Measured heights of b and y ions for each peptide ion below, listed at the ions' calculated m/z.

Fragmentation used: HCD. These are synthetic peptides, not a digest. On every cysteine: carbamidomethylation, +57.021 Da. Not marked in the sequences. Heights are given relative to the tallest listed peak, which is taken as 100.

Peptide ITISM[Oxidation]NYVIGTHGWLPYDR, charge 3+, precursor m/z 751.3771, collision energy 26
175.119:6 [y1]
215.139:44 [b2]
522.257:4 [y8^2]
550.262:20 [y4]
601.291:11 [y10^2]
657.833:18 [y11^2]
663.346:6 [y5]
707.367:18 [y12^2]
788.899:24 [y13^2]
845.920:23 [y14^2]
906.447:19 [y7]
962.954:100 [y16^2]
1019.496:73 [y17^2]
1070.020:20 [y18^2]
1201.575:11 [y10]
1314.659:6 [y11]

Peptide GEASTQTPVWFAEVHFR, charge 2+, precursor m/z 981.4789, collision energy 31
175.119:4 [y1]
187.071:12 [b2]
258.108:8 [b3]
322.187:7 [y2]
345.140:5 [b4]
459.246:14 [y3]
558.315:9 [y4]
675.294:8 [b7]
687.357:6 [y5]
758.394:12 [y6]
905.463:20 [y7]
1091.542:23 [y8]
1190.611:5 [y9]
1287.663:100 [y10]
1388.711:22 [y11]
1516.770:7 [y12]
1617.817:5 [y13]

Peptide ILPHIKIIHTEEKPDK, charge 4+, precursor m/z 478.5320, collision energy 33
147.113:17 [y1]
227.175:16 [b2]
359.193:15 [y3]
423.714:6 [y7^2]
484.280:2 [y12^3]
487.287:6 [y4]
492.243:6 [y8^2]
529.967:39 [y13^3]
562.318:100 [y14^3]
600.012:13 [y15^3]
605.327:5 [y10^2]
616.330:4 [y5]
669.375:16 [y11^2]
725.917:21 [y12^2]
745.373:5 [y6]
794.446:12 [y13^2]
846.420:15 [y7]
983.479:4 [y8]